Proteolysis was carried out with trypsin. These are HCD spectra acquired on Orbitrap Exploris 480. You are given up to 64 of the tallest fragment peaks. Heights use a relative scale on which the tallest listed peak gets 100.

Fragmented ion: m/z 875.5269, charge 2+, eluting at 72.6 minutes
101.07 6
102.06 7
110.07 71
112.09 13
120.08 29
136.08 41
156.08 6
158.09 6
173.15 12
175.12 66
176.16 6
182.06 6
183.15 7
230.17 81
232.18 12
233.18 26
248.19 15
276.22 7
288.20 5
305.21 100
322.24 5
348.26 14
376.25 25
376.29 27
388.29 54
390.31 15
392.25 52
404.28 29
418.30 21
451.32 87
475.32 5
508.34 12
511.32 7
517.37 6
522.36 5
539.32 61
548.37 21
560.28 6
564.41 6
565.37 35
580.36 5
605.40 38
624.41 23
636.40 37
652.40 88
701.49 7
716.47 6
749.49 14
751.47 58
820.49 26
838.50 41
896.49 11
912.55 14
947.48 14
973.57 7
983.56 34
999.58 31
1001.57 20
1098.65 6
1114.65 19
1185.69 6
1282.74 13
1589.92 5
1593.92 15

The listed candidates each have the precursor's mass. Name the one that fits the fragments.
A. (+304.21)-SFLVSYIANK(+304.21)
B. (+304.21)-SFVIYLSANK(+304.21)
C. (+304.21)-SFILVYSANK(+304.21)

(A)

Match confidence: 99%
Marked peaks:
imm. F: 120.08
imm. Y: 136.08
tag ion: 305.21
b1: 392.25
y1: 451.32
a2: 511.32
b2: 539.32
y2: 565.37
a3: 624.41
y3: 636.40
b3: 652.40
y4: 749.49
b4: 751.47
b5-H2O: 820.49
b5: 838.50
y5: 912.55
a6: 973.57
b6-H2O: 983.56
y6: 999.58
b6: 1001.57
y7: 1098.65
b7: 1114.65
b8: 1185.69